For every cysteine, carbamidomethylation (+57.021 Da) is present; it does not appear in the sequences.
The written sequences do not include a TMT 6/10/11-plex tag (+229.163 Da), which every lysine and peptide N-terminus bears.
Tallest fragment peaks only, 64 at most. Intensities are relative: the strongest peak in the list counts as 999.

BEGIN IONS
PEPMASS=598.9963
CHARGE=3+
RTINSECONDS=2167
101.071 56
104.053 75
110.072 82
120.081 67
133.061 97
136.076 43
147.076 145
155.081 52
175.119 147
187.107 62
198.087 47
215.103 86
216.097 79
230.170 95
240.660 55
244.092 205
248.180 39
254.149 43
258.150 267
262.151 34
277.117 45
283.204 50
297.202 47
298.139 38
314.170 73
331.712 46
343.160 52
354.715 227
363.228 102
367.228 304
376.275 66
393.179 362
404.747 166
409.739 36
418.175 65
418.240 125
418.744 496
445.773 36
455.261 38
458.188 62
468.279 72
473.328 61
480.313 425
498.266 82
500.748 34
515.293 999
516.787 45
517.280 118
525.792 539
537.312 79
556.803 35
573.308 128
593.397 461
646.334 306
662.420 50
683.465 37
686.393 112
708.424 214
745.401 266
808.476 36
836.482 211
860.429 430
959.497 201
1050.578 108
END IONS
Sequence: HLLN[Deamidated]QVDVMPGVSR
Certainty: 0.99
Other possibilities: none
Mods: deamidation on N4; Calculated monoisotopic mass: 1793.9661 Da; Backbone bonds with an ion: 12 of 13; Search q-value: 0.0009; Precursor neutral mass: 1793.967 Da
Peaks accounted for: y1 175.12 | y2 262.15 | y4 418.24 | y5 515.29 | y5^2 258.15 | y6 646.33 | y7 745.40 | y8 860.43 | y9 959.50 | b1 367.23 | b2 480.31 | b2^2 240.66 | b3 593.40 | b3^2 297.20 | b4 708.42 | b4^2 354.72 | b5 836.48 | b5^2 418.74 | b6^2 468.28 | b7 1050.58 | b7^2 525.79 | y5-NH3 498.27 | b5-H2O^2 409.74 | b7-H2O^2 516.79 | b7-NH3^2 517.28 | internal-PG 155.08 | internal-VS 187.11 | internal-VD 215.10 | internal-N[Deamidated]Q-CO 216.10 | internal-N[Deamidated]Q 244.09 | internal-PGV 254.15 | internal-VDV 314.17 | internal-N[Deamidated]QV 343.16 | internal-N[Deamidated]QVD 458.19 | imm Q 101.07 | imm M 104.05 | imm H 110.07 | whole tag 230.17

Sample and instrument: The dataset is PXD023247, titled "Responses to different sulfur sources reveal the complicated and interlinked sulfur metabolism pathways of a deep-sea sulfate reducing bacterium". The specimen is from Oceanidesulfovibrio marinus. Experimental condition: run type: fraction series; strain: CS1; material: cells. The proteins had been digested by trypsin. Fragmentation by HCD; spectra measured on Q Exactive Plus.